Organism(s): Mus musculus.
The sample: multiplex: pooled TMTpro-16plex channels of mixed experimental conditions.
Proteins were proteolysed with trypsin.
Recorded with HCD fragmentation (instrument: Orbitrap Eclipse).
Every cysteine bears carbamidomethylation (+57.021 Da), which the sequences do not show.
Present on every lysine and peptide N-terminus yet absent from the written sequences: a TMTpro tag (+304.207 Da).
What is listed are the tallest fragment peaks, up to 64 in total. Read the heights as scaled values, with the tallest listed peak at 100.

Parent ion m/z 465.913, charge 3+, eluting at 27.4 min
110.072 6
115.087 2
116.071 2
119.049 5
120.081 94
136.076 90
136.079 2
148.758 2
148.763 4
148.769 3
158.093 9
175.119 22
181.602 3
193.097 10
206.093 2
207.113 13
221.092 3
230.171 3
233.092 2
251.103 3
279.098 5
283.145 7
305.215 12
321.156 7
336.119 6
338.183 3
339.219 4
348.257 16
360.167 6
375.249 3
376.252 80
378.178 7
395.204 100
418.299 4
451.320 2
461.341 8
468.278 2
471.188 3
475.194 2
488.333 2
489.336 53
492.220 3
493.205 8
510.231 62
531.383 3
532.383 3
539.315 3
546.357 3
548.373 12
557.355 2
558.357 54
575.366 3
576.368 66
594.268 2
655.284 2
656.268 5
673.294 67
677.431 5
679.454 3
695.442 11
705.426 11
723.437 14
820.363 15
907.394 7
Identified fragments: y1 = 175.12; y2 = 338.18; y3 = 395.20; y4 = 510.23; y5 = 673.29; y6 = 820.36; y7 = 907.39; b1 = 376.25; b2 = 489.34; b3 = 576.37; b4 = 723.44; y1-NH3 = 158.09; y2-NH3 = 321.16; y3-NH3 = 378.18; y4-H2O = 492.22; y4-NH3 = 493.21; y5-H2O = 655.28; y5-NH3 = 656.27; b3-H2O = 558.36; b4-H2O = 705.43; a1 = 348.26; a2 = 461.34; a3 = 548.37; a4 = 695.44; internal GY-CO = 193.10; internal GY = 221.09; internal YD-CO = 251.10; internal YD = 279.10; internal YDG = 336.12; F immonium = 120.08; Y immonium = 136.08; intact tag = 305.22
Likeliest peptide: ALSFYDGYR [near certain]
PTMs: only the fixed ones | Elemental formula: C59[13C]7H95N13[15N]2O18 | Share of listed intensity explained: 89% | Bonds covered: 8 of 8 | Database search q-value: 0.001 | Termini: one end was not made by the enzyme | Order not fixed by the main ion series: none